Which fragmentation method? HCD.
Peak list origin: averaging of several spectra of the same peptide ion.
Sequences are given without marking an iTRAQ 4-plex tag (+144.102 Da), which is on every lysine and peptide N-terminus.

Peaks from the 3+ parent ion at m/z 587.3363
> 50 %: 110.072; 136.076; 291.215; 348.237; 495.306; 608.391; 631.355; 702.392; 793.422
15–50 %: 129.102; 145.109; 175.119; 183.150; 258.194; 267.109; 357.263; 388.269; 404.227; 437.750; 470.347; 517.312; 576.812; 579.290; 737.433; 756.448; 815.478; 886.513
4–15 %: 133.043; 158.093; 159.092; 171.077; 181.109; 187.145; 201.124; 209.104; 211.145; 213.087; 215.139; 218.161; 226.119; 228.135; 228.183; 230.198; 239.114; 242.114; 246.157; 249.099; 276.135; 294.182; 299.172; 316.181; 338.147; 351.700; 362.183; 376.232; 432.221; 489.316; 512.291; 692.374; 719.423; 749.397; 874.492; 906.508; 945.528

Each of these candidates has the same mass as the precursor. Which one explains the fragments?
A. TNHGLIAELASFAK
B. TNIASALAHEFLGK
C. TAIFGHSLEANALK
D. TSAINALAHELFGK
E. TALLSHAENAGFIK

TSAINALAHELFGK, option D. Ion matches (b and y): 2 for A, 14 for B, 3 for C, 17 for D and 4 for E.

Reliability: 99%
Assigned peaks: 291.215: y1+, 348.237: y2+, 495.306: y3+, 608.391: y4+, 737.433: y5+, 874.492: y6+, 437.750: y6++, 945.528: y7+, 246.157: b1+, 404.227: b3+, 517.312: b4+, 631.355: b5+, 702.392: b6+, 815.478: b7+, 886.513: b8+, 512.291: b9++, 576.812: b10++, 719.423: y5-H2O+, 218.161: a1+, 376.232: a3+, 489.316: a4+, 181.109: internal-AH-CO, 209.104: internal-AH, 228.135: internal-IN, 239.114: internal-HE-CO, 249.099: internal-HE-H2O, 267.109: internal-HE, 299.172: internal-AIN, 338.147: internal-AHE, 110.072: Imm-H, 145.109: tag ion